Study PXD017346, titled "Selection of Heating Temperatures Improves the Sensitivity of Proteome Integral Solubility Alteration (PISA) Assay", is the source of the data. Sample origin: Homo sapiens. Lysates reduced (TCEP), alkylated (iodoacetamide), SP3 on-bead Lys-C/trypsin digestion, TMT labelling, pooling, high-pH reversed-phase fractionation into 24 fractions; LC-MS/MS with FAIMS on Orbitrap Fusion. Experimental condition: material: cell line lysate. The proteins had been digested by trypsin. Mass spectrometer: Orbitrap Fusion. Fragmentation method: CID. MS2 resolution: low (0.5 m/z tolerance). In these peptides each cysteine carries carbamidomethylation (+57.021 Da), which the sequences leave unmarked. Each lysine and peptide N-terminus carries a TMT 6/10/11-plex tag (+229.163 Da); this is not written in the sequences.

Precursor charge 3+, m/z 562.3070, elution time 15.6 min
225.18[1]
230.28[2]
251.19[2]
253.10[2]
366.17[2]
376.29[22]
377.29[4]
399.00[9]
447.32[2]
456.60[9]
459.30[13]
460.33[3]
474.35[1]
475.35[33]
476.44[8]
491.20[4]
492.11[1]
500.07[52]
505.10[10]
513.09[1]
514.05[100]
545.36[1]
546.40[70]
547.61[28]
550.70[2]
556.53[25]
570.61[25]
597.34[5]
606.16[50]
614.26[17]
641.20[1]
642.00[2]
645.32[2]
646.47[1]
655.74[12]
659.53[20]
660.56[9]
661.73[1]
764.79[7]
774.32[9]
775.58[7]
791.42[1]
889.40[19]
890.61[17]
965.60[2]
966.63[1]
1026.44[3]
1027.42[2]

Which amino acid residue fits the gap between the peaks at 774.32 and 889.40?
The step is 115.08; aspartate (D) has residue mass 115.03 and matches it.

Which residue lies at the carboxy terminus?
Lysine, K.

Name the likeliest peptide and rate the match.
NDWEDHLAVK
Probability correct: 99%
Competing matches: -

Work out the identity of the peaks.
376.29: y1; 377.29: y1 iso1; 399.00: y5(2+); 456.60: y6(2+); 459.30: b2; 460.33: b2 iso1; 475.35: y2; 476.44: y2 iso1; 514.05: b6(2+); 546.40: y3; 556.53: prec-H2O(3+); 570.61: b7(2+); 606.16: b8(2+); 614.26: y8(2+); 645.32: b3; 655.74: b9(2+); 659.53: y4; 660.56: y4 iso1; 774.32: b4; 889.40: b5; 1026.44: b6

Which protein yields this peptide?
Heat shock protein HSP 90-alpha A2 (HSP90AA2P, Q14568), residues 317 to 326; the same sequence is also encoded elsewhere (other genes: 2).

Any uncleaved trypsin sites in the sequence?
Zero.

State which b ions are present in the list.
b2, b3, b4, b5, b6, b7, b8 and b9.

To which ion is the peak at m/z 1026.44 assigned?
It is b6 at m/z 1026.44: the first 6 residues (NDWEDH), charge 1+.